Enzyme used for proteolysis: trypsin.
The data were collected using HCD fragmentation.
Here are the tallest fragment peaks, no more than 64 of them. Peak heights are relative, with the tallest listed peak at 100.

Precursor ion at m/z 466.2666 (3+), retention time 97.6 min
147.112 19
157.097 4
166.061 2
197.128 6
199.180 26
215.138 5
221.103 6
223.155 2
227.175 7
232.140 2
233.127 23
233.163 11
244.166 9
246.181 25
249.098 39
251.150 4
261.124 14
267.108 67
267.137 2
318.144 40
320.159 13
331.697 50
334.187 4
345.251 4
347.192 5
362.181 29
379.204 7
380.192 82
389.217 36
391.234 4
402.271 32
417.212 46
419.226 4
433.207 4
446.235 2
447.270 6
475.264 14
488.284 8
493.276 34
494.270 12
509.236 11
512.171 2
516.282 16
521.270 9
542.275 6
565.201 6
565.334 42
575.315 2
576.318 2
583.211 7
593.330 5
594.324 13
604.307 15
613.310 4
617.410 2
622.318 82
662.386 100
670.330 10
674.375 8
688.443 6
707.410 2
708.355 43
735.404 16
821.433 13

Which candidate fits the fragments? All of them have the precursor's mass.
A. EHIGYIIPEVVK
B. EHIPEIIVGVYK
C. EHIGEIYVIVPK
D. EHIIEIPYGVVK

Result: D, EHIIEIPYGVVK. A count of matched b and y ions gives 6 for A, 4 for B, 4 for C and 12 for D.

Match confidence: confident
Ions assigned: y6 = 662.386; b3 = 380.192; b5 = 622.318; b2 = 267.108; y6^2 = 331.697; internal PYGV = 417.212; y5 = 565.334; internal PYG = 318.144; b2-18 = 249.098; b4 = 493.276; y4 = 402.271; b3-18 = 362.181; internal II-28 = 199.180; y2 = 246.181; internal PY-28 = 233.127; y1 = 147.112; b6 = 735.404; internal PYGVV = 516.282; b5-18 = 604.307; b4-18 = 475.264; internal PY = 261.124; a5 = 594.324; internal YGV = 320.159; internal II = 227.175; internal HI = 251.150; internal YGVV = 419.226; internal GV = 157.097; y3 = 345.251; internal HI-28 = 223.155; a6 = 707.410